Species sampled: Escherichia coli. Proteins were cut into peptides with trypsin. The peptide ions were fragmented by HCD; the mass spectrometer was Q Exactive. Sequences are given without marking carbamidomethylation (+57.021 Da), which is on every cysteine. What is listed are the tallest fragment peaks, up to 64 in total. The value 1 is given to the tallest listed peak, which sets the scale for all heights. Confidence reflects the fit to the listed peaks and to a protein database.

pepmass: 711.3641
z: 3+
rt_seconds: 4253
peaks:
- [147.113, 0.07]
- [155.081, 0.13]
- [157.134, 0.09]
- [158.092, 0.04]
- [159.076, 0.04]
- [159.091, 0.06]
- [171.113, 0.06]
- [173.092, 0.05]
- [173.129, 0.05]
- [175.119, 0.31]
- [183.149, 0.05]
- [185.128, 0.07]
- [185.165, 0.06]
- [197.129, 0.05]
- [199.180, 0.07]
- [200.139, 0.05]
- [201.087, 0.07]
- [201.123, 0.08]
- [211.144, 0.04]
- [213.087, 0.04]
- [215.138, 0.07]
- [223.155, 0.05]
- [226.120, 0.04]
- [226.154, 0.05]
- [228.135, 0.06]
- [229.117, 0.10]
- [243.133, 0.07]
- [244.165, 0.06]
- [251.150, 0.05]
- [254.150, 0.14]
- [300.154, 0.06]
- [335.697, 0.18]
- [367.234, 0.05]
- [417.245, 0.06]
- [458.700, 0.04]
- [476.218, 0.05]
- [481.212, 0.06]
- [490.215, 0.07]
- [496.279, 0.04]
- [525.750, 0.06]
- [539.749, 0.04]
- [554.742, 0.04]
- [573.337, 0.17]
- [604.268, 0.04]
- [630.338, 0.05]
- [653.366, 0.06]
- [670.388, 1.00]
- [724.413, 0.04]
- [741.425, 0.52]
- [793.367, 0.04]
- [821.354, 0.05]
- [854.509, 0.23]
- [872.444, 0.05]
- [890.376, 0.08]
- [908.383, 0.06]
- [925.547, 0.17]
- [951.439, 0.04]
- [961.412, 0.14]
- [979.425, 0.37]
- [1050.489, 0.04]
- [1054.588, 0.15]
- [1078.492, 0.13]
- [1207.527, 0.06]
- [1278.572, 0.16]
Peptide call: GPLDHD[Dehydrated]GFSAVEAIAPGVIER
Confidence: tentative, 40%
Lower-ranked matches: GPLD[Dehydrated]HDGFSAVEAIAPGVIER - tentative, 40%
The site of the modification is ambiguous.
Neutral mass: 2131.070 Da
Fragment matches for the first candidate: {"b2": 155.081, "AI-CO internal": 157.134, "y1-NH3": 158.092, "SA internal": 159.076, "AV internal": 171.113, "EA-CO internal": 173.092, "y1": 175.119, "PL-CO internal": 183.149, "AI internal": 185.128, "EA internal": 201.087, "LD-CO internal": 201.123, "PL internal": 211.144, "IE-CO internal": 215.138, "APG internal": 226.120, "LD internal": 229.117, "IE internal": 243.133, "PGV internal": 254.150, "AVE internal": 300.154, "y6(2+)": 335.697, "PGVI internal": 367.234, "y3": 417.245, "b10-H2O(2+)": 481.212, "b10(2+)": 490.215, "PGVIE internal": 496.279, "b11(2+)": 539.749, "y5": 573.337, "b12(2+)": 604.268, "y6-NH3": 653.366, "y6": 670.388, "y7": 741.425, "a8": 793.367, "b8": 821.354, "y8": 854.509, "b9-H2O": 890.376, "b9": 908.383, "y9": 925.547, "b10-H2O": 961.412, "b10": 979.425, "y10": 1054.588, "b11": 1078.492, "b12": 1207.527, "b13": 1278.572}